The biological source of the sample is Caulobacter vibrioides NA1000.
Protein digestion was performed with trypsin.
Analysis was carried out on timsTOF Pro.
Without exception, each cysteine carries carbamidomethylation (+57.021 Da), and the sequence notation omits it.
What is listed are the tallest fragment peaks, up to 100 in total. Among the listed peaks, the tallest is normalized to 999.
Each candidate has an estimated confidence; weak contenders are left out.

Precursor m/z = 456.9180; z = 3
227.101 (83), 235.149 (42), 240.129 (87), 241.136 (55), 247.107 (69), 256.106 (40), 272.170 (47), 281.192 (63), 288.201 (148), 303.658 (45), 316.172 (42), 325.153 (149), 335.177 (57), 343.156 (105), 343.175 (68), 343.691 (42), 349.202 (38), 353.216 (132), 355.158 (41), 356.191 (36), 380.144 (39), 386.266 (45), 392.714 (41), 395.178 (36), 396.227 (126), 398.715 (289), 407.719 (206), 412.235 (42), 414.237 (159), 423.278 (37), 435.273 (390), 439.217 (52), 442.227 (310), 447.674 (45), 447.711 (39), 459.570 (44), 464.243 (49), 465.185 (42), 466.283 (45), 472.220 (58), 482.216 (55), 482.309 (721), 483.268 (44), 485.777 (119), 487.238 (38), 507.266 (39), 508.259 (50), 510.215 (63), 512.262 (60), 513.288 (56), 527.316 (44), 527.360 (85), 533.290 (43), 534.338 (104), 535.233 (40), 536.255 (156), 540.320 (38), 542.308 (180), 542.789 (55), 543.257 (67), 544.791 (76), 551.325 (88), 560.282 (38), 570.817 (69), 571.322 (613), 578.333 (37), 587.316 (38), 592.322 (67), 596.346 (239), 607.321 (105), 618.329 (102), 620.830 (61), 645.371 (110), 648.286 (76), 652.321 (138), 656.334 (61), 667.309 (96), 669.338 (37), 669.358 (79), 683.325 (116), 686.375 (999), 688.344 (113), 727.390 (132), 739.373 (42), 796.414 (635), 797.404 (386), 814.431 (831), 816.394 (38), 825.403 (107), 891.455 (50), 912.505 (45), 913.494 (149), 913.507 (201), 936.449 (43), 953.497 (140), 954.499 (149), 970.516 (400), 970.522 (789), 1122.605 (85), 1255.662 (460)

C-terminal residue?
Arginine, i.e. R.

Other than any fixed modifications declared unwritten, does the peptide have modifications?
Yep: deamidation on N2.

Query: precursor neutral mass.
Mass (neutral) 1367.732 Da, computed as (m/z − 1.00728) × 3.

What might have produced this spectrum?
{"LN[Deamidated]GIGVQNHFIR": "98%"}

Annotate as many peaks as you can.
y2 288.201
y5-17(2+) 335.177
y5(2+) 343.691
y6(2+) 407.719
y3 435.273
b5-17 439.217
int(NHFI) 512.262
y9(2+) 542.308
y10(2+) 570.817
y5-17 669.338
y5 686.375
b8 797.404
y6 814.431
y7 913.494
y8-17 953.497
y8-17 iso1 954.499
y8 970.522
y11 1255.662